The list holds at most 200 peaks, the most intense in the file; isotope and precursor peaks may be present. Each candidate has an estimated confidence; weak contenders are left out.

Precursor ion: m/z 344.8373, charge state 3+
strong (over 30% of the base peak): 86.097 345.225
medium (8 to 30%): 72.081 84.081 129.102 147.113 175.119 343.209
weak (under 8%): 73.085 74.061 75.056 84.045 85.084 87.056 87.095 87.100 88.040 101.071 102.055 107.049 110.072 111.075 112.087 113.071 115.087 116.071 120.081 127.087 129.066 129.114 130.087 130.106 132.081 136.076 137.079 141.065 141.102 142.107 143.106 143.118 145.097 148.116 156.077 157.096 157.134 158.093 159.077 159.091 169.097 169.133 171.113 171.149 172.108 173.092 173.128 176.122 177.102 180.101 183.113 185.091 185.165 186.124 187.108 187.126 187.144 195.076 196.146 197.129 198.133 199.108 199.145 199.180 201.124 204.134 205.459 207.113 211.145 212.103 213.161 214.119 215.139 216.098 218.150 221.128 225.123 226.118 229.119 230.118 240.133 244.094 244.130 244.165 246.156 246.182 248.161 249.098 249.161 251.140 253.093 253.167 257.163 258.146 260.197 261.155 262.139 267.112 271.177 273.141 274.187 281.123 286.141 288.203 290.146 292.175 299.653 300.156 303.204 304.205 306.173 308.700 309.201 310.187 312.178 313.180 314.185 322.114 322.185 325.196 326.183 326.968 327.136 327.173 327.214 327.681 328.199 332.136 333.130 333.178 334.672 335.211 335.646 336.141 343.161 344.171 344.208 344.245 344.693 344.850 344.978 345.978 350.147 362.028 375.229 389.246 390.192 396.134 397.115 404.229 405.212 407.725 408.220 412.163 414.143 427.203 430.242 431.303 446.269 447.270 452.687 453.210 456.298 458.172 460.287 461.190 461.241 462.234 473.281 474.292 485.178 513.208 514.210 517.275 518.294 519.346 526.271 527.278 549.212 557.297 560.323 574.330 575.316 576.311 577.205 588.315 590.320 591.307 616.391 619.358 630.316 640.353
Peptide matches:
1. M[Oxidation]EHYLPAR, probability 0.95
Mods: oxidation on M1 | Explained intensity: 28% | Protein match: Tyrosine-protein phosphatase non-receptor type 13 (PTPN13, Q12923) | Protein positions: 726-733 | Neutral mass: 1031.490 Da
Explained peaks: 84.045 is imm. E-H2O | 86.097 is imm. L/I | 87.100 is imm. L/I isotope | 102.055 is imm. E | 110.072 is imm. H | 111.075 is imm. H isotope | 112.087 is imm. R-NH3 | 129.114 is imm. R | 136.076 is imm. Y | 137.079 is imm. Y isotope | 158.093 is y1-NH3 | 172.108 is y3^2 | 175.119 is y1 | 176.122 is y1 isotope | 246.156 is y2 | 325.196 is y3-H2O | 326.183 is y3-NH3 | 343.209 is y3 | 350.147 is b3-CH4SO | 396.134 is b3-H2O | 414.143 is b3 | 456.298 is y4 | 513.208 is b4-CH4SO | 514.210 is b4-CH4SO isotope | 549.212 is a4 | 577.205 is b4 | 619.358 is y5

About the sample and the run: Origin (species): Homo sapiens. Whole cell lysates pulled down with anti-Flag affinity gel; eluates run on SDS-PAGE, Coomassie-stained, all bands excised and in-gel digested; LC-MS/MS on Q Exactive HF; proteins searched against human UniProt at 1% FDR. The digesting enzyme was trypsin. Setup: Q Exactive HF, HCD.